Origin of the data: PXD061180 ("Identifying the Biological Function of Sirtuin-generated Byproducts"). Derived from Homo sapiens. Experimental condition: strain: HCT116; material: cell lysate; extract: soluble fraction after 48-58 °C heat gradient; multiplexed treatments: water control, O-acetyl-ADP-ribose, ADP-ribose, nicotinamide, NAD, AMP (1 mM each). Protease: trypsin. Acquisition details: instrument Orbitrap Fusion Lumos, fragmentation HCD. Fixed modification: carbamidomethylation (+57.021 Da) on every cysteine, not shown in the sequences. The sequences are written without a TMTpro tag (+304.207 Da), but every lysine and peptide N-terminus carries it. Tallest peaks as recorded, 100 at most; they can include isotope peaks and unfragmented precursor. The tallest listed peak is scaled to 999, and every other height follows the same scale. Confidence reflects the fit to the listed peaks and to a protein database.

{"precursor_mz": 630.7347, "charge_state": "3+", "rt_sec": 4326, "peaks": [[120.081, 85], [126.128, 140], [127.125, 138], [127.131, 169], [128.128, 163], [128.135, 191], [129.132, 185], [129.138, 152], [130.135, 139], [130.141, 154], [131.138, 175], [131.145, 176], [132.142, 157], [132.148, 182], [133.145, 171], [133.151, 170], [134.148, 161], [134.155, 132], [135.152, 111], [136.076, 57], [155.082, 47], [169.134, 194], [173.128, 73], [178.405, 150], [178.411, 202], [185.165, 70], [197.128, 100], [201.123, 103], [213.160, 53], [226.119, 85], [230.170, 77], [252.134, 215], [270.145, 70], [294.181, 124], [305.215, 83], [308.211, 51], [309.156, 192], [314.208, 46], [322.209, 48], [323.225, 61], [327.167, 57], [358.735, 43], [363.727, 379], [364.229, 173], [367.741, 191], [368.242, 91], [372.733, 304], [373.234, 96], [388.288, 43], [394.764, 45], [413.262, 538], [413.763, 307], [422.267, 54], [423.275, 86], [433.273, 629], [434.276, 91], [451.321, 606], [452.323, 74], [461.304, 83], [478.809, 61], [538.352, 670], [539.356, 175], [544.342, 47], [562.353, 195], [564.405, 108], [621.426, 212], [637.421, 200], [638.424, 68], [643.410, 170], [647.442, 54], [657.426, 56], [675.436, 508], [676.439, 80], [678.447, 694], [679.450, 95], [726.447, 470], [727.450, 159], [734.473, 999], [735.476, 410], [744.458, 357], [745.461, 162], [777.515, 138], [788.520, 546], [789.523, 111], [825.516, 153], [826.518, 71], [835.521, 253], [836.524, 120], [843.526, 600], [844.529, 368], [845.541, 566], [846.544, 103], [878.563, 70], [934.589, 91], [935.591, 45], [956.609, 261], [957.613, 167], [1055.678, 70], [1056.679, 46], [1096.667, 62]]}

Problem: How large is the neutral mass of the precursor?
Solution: 1889.182 Da, which is the difference m/z − 1.00728 multiplied by 3.

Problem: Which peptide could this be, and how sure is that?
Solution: QPLTVIVTPVSK (confidence 0.99)

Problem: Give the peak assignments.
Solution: 126.128 = tag reporter; 127.125 = tag reporter; 127.131 = tag reporter; 128.128 = tag reporter; 128.135 = tag reporter; 129.132 = tag reporter; 129.138 = tag reporter; 130.135 = tag reporter; 130.141 = tag reporter; 131.138 = tag reporter; 131.145 = tag reporter; 132.142 = tag reporter; 132.148 = tag reporter; 133.145 = tag reporter; 133.151 = tag reporter; 134.148 = tag reporter; 134.155 = tag reporter; 135.152 = tag reporter; 169.134 = internal PV-CO; 173.128 = internal TV-CO; 185.165 = internal VI-CO; 197.128 = internal PV; 201.123 = internal TV; 213.160 = internal VI; 305.215 = intact tag; 314.208 = internal LTV; 358.735 = y4-H2O++; 367.741 = y4++; 368.242 = y4++ isotope; 433.273 = b1; 434.276 = b1 isotope; 451.321 = y1; 452.323 = y1 isotope; 538.352 = y2; 539.356 = y2 isotope; 637.421 = y3; 638.424 = y3 isotope; 643.410 = b3; 726.447 = b4-H2O; 727.450 = b4-H2O isotope; 734.473 = y4; 735.476 = y4 isotope; 744.458 = b4; 745.461 = b4 isotope; 825.516 = b5-H2O; 826.518 = b5-H2O isotope; 835.521 = y5; 836.524 = y5 isotope; 843.526 = b5; 844.529 = b5 isotope; 934.589 = y6; 935.591 = y6 isotope; 956.609 = b6; 957.613 = b6 isotope; 1055.678 = b7; 1056.679 = b7 isotope

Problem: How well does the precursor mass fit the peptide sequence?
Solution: Since the calculated m/z is 630.7355, the error works out to -1.3 ppm.

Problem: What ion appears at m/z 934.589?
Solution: m/z 934.589 is labelled y6, which refers to the last 6 residues (VTPVSK), charge 1+.